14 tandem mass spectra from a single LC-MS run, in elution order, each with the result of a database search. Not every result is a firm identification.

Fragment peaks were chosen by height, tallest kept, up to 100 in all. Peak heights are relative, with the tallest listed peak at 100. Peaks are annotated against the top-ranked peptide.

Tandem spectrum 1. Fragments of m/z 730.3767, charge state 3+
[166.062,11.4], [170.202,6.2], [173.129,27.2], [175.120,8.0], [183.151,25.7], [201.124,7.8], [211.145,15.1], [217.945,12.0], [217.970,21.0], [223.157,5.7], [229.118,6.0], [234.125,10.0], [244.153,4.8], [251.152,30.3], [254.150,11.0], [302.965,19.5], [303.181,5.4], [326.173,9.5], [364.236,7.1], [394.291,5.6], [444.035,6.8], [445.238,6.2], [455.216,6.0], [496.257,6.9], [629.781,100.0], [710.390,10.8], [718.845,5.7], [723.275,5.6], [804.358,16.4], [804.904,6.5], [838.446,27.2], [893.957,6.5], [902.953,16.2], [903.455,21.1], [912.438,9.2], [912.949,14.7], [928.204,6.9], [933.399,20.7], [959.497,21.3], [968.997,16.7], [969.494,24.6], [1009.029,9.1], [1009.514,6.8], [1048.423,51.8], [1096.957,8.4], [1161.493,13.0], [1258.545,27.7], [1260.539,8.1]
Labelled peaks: 175.120 = y1; 496.257 = y4; 710.390 = y6; 838.446 = y7; 804.904 = y14++; 968.997 = y17++; 251.152 = b2; 364.236 = b3; 903.455 = y16-H2O++; 223.157 = a2; 969.494 = y17++ iso1
Sequences that fit:
1. IHISQEDNVANKQTLASYR picked at isotope +2 - 80%
2. something else - 20%

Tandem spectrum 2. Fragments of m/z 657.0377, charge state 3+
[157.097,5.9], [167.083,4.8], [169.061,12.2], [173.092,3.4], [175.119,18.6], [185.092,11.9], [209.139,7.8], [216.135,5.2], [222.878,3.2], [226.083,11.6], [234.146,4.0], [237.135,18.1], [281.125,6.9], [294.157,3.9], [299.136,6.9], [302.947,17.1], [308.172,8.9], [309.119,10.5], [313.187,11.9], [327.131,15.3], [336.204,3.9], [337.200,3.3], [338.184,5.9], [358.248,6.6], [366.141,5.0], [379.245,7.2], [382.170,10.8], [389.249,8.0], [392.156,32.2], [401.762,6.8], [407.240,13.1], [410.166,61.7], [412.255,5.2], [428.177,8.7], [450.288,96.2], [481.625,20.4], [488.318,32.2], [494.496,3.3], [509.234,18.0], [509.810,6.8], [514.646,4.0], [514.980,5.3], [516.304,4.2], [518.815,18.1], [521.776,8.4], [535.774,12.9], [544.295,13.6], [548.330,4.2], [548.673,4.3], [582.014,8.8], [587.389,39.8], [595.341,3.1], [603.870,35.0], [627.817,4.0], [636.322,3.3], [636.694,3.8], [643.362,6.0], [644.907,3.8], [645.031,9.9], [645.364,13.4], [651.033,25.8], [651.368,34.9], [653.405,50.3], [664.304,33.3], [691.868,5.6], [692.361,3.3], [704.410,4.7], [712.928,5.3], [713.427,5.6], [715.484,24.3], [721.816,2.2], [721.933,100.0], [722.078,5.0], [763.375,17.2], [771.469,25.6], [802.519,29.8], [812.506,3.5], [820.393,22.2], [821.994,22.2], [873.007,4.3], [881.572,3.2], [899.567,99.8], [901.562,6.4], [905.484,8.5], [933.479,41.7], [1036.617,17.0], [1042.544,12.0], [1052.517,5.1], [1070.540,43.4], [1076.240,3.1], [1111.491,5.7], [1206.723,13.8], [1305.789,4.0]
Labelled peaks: 175.119 = y1; 389.249 = y3; 488.318 = y4; 587.389 = y5; 715.484 = y6; 358.248 = y6++; 802.519 = y7; 401.762 = y7++; 899.567 = y8; 450.288 = y8++; 1036.617 = y9; 518.815 = y9++; 1206.723 = y11; 603.870 = y11++; 1305.789 = y12; 653.405 = y12++; 721.933 = y13++; 771.469 = y14++; 821.994 = y15++; 582.014 = y16+++; 169.061 = b2; 226.083 = b3; 327.131 = b4; 428.177 = b5; 664.304 = b7; 763.375 = b8; 820.393 = b9; 933.479 = b10; 1070.540 = b11; 535.774 = b11++; 627.817 = b13++; 691.868 = b14++; 509.810 = y9-H2O++; 712.928 = y13-H2O++; 713.427 = y13-NH3++; 309.119 = b4-H2O; 410.166 = b5-H2O; 509.234 = b6-H2O; 299.136 = a4; 905.484 = a10; 1042.544 = a11; 651.033 = precursor-H2O+++; 651.368 = precursor-NH3+++; 157.097 = int(VG); 167.083 = int(PS-H2O); 185.092 = int(PS); 209.139 = int(VH-CO); 216.135 = int(SK); 237.135 = int(VH); 294.157 = int(HVG); 308.172 = int(GIH); 313.187 = int(PSK); 336.204 = int(VHV); 338.184 = int(TVH); 407.240 = int(HVGI); 412.255 = int(PSKV)
Sequences that fit:
1. AN[-17.0265]GTTVHVGIHPSKVVITR - 70%
2. something else - 30%

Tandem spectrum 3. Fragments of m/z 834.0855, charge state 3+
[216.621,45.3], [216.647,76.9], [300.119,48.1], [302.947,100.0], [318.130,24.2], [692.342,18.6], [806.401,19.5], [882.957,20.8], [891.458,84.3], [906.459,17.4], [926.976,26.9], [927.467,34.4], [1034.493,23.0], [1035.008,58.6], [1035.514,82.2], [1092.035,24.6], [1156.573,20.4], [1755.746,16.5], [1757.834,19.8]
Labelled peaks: 806.401 = y7; 1034.493 = y9; 891.458 = y16++; 926.976 = y17++; 1035.008 = y19++; 318.130 = b3; 882.957 = y16-NH3++; 300.119 = b3-H2O; 1035.514 = y19++ iso1
Sequences that fit:
1. TSELSEAPQKSLGHEVNELTSSR picked at isotope +1 - 90%
Matched intensity: 51%
Bonds covered: 6 of 22
Taxon: Homo sapiens
Residues the ladder does not order: T1-E3, S5-E6, P8-H14, E15-V16, N17-R23

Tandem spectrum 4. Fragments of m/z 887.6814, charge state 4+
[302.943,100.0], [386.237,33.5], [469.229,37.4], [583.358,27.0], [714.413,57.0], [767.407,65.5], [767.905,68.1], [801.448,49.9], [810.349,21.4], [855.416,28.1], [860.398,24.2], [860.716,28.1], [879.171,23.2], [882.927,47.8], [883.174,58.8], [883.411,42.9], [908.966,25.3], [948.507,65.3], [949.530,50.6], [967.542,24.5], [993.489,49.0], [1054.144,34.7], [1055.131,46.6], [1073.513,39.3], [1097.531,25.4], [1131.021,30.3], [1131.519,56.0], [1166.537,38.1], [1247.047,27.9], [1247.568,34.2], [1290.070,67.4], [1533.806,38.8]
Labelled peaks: 714.413 = y6; 801.448 = y7; 948.507 = y8; 1533.806 = y13; 767.407 = y13++; 993.489 = y18++; 1073.513 = y19++; 1131.021 = y20++; 1166.537 = y21++; 1290.070 = y23++; 860.398 = y23+++; 1054.144 = y28+++; 386.237 = b3; 967.542 = b8; 949.530 = b8-H2O; 882.927 = precursor-NH3++++; 469.229 = int(PEEL); 767.905 = y13++ iso1; 883.174 = precursor-NH3++++ iso1; 1131.519 = y20++ iso1
Sequences that fit:
1. EKKPEELISC[+57.0215]ADC[+57.0215]GNSGHPSC[+57.0215]LKFSPELTVR picked at isotope +2 - 90%
Matched intensity: 69%
Bonds covered: 10 of 30
Taxon: Homo sapiens
Residues the ladder does not order: E1-K3, P4-I8, S9-C10, G14-H18, P19-K23, P26-R31

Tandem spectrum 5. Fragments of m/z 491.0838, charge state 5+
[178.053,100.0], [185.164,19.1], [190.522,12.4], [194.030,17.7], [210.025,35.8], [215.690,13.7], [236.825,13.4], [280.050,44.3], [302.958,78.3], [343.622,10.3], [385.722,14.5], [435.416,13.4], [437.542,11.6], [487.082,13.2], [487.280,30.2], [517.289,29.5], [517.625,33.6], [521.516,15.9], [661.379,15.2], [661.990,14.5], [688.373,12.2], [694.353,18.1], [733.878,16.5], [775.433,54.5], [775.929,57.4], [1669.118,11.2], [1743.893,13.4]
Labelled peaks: 688.373 = y5; 385.722 = b6++; 661.379 = b11++; 775.433 = b13++; 517.289 = b13+++; 487.082 = precursor-H2O^5; 487.280 = precursor-NH3^5; 517.625 = b13+++ iso1; 775.929 = b13++ iso1
Sequences that fit:
1. IRSYIHIRPGQLDVLKEFHK picked at isotope +2 - 60%
2. something else - 40%

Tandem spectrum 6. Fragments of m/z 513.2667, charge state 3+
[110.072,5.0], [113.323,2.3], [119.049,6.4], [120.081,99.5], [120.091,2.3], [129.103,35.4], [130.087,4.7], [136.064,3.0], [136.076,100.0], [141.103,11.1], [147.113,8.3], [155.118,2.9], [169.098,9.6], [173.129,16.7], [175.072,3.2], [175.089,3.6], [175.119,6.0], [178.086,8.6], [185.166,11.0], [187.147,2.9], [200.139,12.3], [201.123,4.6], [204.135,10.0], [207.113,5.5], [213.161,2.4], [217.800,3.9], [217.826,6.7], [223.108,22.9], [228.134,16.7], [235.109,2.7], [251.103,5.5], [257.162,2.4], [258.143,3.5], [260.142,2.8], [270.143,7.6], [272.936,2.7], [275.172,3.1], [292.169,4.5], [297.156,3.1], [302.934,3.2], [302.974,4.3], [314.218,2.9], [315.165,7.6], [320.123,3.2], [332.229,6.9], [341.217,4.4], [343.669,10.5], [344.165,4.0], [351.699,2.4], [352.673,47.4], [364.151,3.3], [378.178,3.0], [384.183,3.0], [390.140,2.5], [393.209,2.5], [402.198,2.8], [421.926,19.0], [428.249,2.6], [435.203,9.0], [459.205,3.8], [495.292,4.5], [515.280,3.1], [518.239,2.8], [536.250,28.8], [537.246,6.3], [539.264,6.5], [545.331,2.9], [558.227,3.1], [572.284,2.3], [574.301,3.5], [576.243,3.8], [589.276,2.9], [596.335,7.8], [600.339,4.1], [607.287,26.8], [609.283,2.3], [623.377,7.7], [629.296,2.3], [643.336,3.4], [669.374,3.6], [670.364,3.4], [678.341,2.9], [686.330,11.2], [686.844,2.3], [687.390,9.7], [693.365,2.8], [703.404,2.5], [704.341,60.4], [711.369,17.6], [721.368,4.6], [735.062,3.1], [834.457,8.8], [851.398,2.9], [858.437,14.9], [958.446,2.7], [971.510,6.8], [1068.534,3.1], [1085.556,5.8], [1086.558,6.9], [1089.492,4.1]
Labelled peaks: 147.113 = y1; 275.172 = y2; 378.178 = y3; 435.203 = y4; 536.250 = y5; 607.287 = y6; 704.341 = y7; 352.673 = y7++; 851.398 = y8; 260.142 = b2; 687.390 = b6; 834.457 = b7; 129.103 = y1-H2O; 130.087 = y1-NH3; 257.162 = y2-H2O; 258.143 = y2-NH3; 518.239 = y5-H2O; 589.276 = y6-H2O; 686.330 = y7-H2O; 343.669 = y7-H2O++; 344.165 = y7-NH3++; 292.169 = b5-NH3++; 669.374 = b6-H2O; 670.364 = b6-NH3; 1086.558 = b10-NH3; 141.103 = int(PA-CO); 169.098 = int(PA); 173.129 = int(IS-CO); 200.139 = int(LN-CO); 201.123 = int(IS); 207.113 = int(SF-CO); 228.134 = int(LN); 235.109 = int(SF); 270.143 = int(PAT); 297.156 = int(NIS-H2O); 315.165 = int(NIS); 341.217 = int(LNI); 428.249 = int(LNIS); 120.081 = imm F
Sequences that fit:
1. MKLNISFPATGCQK - 98%
Precursor mass error: -0.6 ppm
Matched intensity: 56%
Bonds covered: 9 of 13
Taxon: Homo sapiens
Residues the ladder does not order: M1-K2, L3-S6

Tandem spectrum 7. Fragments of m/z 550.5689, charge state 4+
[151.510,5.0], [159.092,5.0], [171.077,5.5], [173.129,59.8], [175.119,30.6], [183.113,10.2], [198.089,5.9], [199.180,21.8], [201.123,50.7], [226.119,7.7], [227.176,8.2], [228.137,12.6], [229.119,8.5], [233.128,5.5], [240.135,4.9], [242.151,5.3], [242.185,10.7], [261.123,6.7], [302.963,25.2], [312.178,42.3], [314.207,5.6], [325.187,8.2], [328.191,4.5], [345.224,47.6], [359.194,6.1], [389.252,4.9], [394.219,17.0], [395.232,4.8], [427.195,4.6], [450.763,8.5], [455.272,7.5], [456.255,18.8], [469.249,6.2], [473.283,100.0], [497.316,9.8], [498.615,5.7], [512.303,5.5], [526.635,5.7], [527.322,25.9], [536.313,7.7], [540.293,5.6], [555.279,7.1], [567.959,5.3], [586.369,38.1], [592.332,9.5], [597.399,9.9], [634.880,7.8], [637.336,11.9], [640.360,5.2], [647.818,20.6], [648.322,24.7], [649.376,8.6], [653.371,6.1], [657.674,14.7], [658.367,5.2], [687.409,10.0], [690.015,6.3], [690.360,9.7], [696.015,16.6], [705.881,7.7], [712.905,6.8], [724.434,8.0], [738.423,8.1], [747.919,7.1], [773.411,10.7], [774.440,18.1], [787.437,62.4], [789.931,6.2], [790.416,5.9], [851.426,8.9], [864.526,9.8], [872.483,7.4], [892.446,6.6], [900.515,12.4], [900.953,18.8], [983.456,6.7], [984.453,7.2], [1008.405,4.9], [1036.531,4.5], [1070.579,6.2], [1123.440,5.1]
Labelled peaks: 175.119 = y1; 345.224 = y3; 473.283 = y4; 586.369 = y5; 687.409 = y6; 774.440 = y7; 227.176 = b2; 597.399 = b5; 592.332 = b10++; 395.232 = b10+++; 712.905 = b12++; 455.272 = y4-H2O; 456.255 = y4-NH3; 640.360 = b11-NH3++; 747.919 = b13-NH3++; 199.180 = a2
Sequences that fit:
1. ILKLEKENQSLQSTIQGLR picked at isotope +1 - 99%
Matched intensity: 31%
Bonds covered: 9 of 18
Taxon: Homo sapiens
Residues the ladder does not order: K3-E5, K6-S10, L11-Q12, G17-L18

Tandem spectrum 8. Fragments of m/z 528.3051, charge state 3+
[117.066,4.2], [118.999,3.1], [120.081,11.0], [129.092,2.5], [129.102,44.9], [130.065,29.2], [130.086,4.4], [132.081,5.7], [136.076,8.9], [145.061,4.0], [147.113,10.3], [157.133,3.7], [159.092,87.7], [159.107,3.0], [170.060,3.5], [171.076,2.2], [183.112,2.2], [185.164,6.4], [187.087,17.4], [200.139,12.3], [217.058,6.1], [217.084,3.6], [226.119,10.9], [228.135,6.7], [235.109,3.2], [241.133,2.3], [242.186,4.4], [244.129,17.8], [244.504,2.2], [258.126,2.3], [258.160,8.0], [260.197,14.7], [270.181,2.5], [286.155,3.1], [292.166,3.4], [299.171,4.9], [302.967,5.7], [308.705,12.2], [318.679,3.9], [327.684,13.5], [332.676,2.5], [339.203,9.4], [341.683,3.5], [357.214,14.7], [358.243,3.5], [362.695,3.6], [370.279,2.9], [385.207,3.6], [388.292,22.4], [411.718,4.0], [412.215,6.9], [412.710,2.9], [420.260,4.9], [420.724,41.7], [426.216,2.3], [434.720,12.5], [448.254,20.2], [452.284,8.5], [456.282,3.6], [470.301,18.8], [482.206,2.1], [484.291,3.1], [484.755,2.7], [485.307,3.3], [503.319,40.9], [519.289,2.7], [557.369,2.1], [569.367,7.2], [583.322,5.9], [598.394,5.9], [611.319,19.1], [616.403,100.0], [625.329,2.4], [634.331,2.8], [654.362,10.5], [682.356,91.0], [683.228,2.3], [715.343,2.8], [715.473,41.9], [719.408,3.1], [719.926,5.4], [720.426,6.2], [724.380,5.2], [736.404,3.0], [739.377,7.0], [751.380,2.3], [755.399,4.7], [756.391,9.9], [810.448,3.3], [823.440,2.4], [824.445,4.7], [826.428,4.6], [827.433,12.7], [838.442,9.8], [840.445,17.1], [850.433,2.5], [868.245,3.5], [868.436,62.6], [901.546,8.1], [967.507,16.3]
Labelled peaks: 147.113 = y1; 260.197 = y2; 388.292 = y3; 503.319 = y4; 616.403 = y5; 308.705 = y5++; 715.473 = y6; 358.243 = y6++; 901.546 = y7; 719.926 = y11++; 145.061 = b2; 448.254 = b4; 611.319 = b5; 682.356 = b6; 341.683 = b6++; 868.436 = b7; 434.720 = b7++; 967.507 = b8; 129.102 = y1-H2O; 130.086 = y1-NH3; 242.186 = y2-H2O; 370.279 = y3-H2O; 485.307 = y4-H2O; 598.394 = y5-H2O; 332.676 = b6-H2O++; 850.433 = b7-H2O; 117.066 = a2; 420.260 = a4; 583.322 = a5; 654.362 = a6; 840.445 = a7; 235.109 = int(SF); 244.129 = int(DK); 258.126 = int(AW); 258.160 = int(WV-CO); 286.155 = int(WV); 357.214 = int(LDK); 456.282 = int(VLDK); 470.301 = int(LDKL); 120.081 = imm F; 136.076 = imm Y; 159.092 = imm W; 720.426 = y11++ iso1
Sequences that fit:
1. GSFK[+28.0313]YAWVLDKLK - 85%
2. something else - 15%
Precursor mass error: +1.0 ppm
Matched intensity: 69%
Bonds covered: 10 of 12
Residues the ladder does not order: G1-S2, F3-K4

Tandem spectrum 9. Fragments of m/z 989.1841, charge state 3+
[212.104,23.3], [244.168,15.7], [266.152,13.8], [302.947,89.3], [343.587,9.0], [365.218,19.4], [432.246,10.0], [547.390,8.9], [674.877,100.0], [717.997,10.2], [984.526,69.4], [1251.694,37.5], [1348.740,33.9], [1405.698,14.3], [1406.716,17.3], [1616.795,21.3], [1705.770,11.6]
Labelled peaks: 244.168 = y2; 432.246 = y4; 1251.694 = y12; 1348.740 = y13; 674.877 = y13++; 1405.698 = b13; 1616.795 = b15; 212.104 = int(PN); 266.152 = int(PPA); 365.218 = int(PPAV)
Sequences that fit:
1. FLTALGNEKQSDTPNPPAVPLQVDSTPK picked at isotope +1 - 60%
2. something else - 40%

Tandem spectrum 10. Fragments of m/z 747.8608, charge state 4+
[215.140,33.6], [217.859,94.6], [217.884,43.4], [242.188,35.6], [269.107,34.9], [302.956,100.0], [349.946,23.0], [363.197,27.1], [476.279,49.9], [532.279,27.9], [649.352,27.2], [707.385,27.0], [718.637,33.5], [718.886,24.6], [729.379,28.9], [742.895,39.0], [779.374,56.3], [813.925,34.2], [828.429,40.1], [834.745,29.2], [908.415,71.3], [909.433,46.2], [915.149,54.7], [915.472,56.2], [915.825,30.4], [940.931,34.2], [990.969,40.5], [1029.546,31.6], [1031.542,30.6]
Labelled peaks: 363.197 = y3; 476.279 = y4; 779.374 = y7; 908.415 = y8; 269.107 = b2; 940.931 = b16++; 909.433 = y16-NH3++
Sequences that fit:
1. MHPQSLAEEEIKTEQEVVEGMDISTR picked at isotope +2 - 60%
2. something else - 40%

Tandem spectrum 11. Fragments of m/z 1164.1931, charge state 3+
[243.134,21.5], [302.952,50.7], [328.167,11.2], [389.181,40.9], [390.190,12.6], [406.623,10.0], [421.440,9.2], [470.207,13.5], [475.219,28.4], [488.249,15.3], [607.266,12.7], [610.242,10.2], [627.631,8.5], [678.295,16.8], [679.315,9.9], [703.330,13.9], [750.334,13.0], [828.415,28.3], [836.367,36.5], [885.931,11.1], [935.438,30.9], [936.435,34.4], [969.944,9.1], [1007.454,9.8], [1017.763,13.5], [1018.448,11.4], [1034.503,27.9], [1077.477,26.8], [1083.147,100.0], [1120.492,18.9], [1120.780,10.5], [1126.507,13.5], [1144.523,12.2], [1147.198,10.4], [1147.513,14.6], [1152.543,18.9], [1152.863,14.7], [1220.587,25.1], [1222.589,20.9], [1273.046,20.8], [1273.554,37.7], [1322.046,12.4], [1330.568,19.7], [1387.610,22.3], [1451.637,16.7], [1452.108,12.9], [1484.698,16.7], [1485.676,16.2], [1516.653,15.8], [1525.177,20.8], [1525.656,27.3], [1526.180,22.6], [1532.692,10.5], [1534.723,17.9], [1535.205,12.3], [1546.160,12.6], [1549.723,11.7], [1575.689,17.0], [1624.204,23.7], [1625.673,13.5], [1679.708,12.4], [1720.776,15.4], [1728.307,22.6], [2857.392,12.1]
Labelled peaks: 828.415 = y12++; 885.931 = y13++; 1273.046 = y19++; 1330.568 = y20++; 1451.637 = y22++; 1525.177 = y23++; 1575.689 = y24++; 1624.204 = y25++; 1083.147 = y25+++; 243.134 = b2; 1322.046 = y20-NH3++; 1516.653 = y23-NH3++; 1679.708 = y26-H2O++; 1273.554 = y19++ iso1
Sequences that fit:
1. LEPTFEIDEEEEEEDENELFPREYFRR picked at isotope +1 - 90%
Matched intensity: 29%
Bonds covered: 8 of 26
Taxon: Homo sapiens
Residues the ladder does not order: L1-E2, E6-I7, E16-R27

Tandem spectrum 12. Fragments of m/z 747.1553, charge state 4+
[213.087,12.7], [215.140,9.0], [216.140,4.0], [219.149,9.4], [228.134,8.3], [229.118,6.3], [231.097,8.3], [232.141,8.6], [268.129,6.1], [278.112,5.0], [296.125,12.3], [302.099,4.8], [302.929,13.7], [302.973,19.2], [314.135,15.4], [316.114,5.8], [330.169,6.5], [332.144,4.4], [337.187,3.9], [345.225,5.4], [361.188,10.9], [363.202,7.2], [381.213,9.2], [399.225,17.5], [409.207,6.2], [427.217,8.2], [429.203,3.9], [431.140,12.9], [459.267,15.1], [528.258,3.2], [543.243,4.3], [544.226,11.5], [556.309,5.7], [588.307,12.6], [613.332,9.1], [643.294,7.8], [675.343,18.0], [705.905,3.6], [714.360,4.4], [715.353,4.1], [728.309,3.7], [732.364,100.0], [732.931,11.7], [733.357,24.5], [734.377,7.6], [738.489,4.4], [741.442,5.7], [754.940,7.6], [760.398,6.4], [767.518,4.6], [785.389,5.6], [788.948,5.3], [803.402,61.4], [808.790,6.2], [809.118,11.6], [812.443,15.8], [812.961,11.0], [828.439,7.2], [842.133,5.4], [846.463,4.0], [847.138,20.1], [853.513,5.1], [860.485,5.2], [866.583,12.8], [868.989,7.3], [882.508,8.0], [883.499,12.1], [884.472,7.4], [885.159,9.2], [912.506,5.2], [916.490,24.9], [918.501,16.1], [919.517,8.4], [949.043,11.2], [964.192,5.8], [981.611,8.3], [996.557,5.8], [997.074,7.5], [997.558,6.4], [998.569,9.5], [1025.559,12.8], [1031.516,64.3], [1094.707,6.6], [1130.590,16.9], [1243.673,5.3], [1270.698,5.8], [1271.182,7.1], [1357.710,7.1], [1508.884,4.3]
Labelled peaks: 232.141 = y2; 345.225 = y3; 459.267 = y4; 588.307 = y5; 675.343 = y6; 732.364 = y7; 803.402 = y8; 916.490 = y9; 1031.516 = y10; 1130.590 = y11; 1243.673 = y12; 1357.710 = y13; 949.043 = y18++; 998.569 = y19++; 808.790 = y23+++; 847.138 = y24+++; 918.501 = y26+++; 231.097 = b2; 332.144 = b3; 714.360 = y7-H2O; 785.389 = y8-H2O; 613.332 = y12-H2O++; 213.087 = b2-H2O; 314.135 = b3-H2O; 427.217 = b4-H2O; 728.309 = b7-H2O; 1025.559 = b19-H2O++; 215.140 = int(TI); 228.134 = int(LN); 229.118 = int(ID); 302.099 = int(DGE); 316.114 = int(GEE); 330.169 = int(TID); 399.225 = int(VDLA); 431.140 = int(DGEE); 809.118 = y23+++ iso1
Sequences that fit:
1. ETTIDGEELVKIGKLNLVDLAGSENIGR picked at isotope +2 - 99%
Matched intensity: 58%
Bonds covered: 18 of 27
Taxon: Homo sapiens
Residues the ladder does not order: E1-T2, G6-L9, K11-L15, G27-R28

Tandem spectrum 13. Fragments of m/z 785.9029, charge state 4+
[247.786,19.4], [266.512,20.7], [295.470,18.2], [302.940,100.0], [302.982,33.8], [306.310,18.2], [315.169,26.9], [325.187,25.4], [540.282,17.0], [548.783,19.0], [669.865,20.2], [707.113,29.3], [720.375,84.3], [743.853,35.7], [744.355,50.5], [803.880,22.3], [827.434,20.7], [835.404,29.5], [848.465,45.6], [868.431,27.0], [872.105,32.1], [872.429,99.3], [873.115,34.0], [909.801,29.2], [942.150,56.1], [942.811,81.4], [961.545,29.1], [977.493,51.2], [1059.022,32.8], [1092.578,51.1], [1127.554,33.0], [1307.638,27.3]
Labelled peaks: 720.375 = y7; 848.465 = y8; 961.545 = y9; 1092.578 = y10; 669.865 = y12++; 977.493 = y18++; 1059.022 = y19++; 1127.554 = y20++; 1307.638 = y24++; 872.105 = y24+++; 909.801 = y25+++; 942.150 = y26+++; 315.169 = b3; 325.187 = int(INP)
Sequences that fit:
1. SINPLGGFVHYGEVTNDFVMLKGC[+57.0215]VVGTK picked at isotope +2 - 90%
Matched intensity: 45%
Bonds covered: 11 of 28
Taxon: Homo sapiens
Residues the ladder does not order: S1-N3, G6-V9, G12-D17, F18-V19, G23-K29

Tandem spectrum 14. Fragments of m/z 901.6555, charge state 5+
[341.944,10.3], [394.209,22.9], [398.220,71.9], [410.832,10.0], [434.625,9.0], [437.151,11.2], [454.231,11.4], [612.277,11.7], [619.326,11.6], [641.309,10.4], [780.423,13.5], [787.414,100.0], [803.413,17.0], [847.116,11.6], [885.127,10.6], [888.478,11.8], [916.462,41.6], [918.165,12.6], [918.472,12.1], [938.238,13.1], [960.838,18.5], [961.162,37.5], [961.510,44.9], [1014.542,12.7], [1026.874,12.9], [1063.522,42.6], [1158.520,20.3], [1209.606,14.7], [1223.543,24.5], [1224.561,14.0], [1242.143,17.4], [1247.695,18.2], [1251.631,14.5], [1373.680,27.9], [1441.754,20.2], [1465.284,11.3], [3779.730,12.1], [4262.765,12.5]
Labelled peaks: 619.326 = y5; 787.414 = y7; 394.209 = y7++; 916.462 = y8; 1063.522 = y9; 1223.543 = y10; 612.277 = y10++; 398.220 = b3; 1014.542 = b9; 960.838 = b26+++; 437.151 = int(C[+57.0215]FE); 641.309 = int(PANQMV)
Sequences that fit:
1. IHFPLATYAPVISAEKAYHEQLTVAEITNAC[+57.0215]FEPANQMVK picked at isotope +2 - 35%
2. IHFPLATYAPVISAEKAYHEQLTVAEITN[+0.9840]AC[+57.0215]FEPANQMVK picked at isotope +1 - 15%
3. IHFPLATYAPVISAEKAYHEQ[+0.9840]LTVAEITNAC[+57.0215]FEPANQMVK picked at isotope +1 - 5%
4. something else - 45%

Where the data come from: The sample comes from Homo sapiens. Conditions of this sample: strain: HEK293; material: cells; extract: FLAG immunoprecipitation. Enzyme used for proteolysis: trypsin. The instrument in this experiment was Q Exactive HF; ions were fragmented by HCD.